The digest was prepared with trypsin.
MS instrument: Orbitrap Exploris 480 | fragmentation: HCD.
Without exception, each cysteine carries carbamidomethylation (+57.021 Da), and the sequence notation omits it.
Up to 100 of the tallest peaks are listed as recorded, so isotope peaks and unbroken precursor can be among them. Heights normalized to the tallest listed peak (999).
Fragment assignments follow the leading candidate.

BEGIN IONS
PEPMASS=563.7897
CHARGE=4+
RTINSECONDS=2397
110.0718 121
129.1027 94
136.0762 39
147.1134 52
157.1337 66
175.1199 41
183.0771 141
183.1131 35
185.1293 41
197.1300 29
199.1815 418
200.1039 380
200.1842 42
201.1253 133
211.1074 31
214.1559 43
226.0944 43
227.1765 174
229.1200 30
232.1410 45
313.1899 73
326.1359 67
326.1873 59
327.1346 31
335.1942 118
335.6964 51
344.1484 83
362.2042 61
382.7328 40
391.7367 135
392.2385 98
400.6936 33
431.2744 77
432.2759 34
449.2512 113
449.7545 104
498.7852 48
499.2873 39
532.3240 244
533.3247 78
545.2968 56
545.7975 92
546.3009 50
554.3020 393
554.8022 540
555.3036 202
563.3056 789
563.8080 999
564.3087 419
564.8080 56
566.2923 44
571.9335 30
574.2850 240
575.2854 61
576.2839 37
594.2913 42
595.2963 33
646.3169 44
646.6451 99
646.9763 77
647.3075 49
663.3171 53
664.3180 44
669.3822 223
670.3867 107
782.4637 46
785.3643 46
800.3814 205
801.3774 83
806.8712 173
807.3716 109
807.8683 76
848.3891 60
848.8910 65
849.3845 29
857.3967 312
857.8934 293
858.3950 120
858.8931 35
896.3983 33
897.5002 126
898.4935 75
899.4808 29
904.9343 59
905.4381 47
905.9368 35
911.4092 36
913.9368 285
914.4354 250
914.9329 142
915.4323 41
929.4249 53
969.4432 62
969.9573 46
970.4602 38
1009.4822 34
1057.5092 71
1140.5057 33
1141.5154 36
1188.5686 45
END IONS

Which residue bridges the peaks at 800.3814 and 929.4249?
The spacing of 129.0435 matches glutamate (E), whose residue mass is 129.0426.

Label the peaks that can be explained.
  147.11 y1 +K
  362.20 y3 +NT
  574.29 y5 +PD
  800.38 y7 +PE
  400.69 y7^2
  929.42 y8 +E
  1057.51 y9 +K
  1188.57 y10 +M
  663.32 y11^2 +H
  806.87 y14^2 +GTE
  857.40 y15^2 +T
  571.93 y15^3
  913.94 y16^2 +I
  227.18 b2 +IL
  129.10 y1-18
  911.41 y8-18
  848.39 y15-18^2
  904.93 y16-18^2
  969.44 y17-17^2
  199.18 a2
  313.19 internal-LAQ
  110.07 imm(H)
  200.18 a2 isotope
  575.29 y5 isotope
  576.28 y5 2nd isotope
  801.38 y7 isotope
  807.37 y14^2 isotope
  807.87 y14^2 2nd isotope
  848.89 y15-18^2 isotope
  857.89 y15^2 isotope
  858.40 y15^2 2nd isotope
  858.89 y15^2 3rd isotope
  905.44 y16-18^2 isotope
  905.94 y16-18^2 2nd isotope
  914.44 y16^2 isotope
  914.93 y16^2 2nd isotope
  915.43 y16^2 3rd isotope

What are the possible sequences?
{"ILAQITGTEHMKEPEPDNTK": "99%"}

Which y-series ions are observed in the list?
y1, y3, y5, y7, y8, y9, y10, y11, y14, y15 and y16.

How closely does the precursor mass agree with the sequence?
Referenced to the computed m/z of 563.7861, the error is +6.3 ppm.

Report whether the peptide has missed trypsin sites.
1, after K12.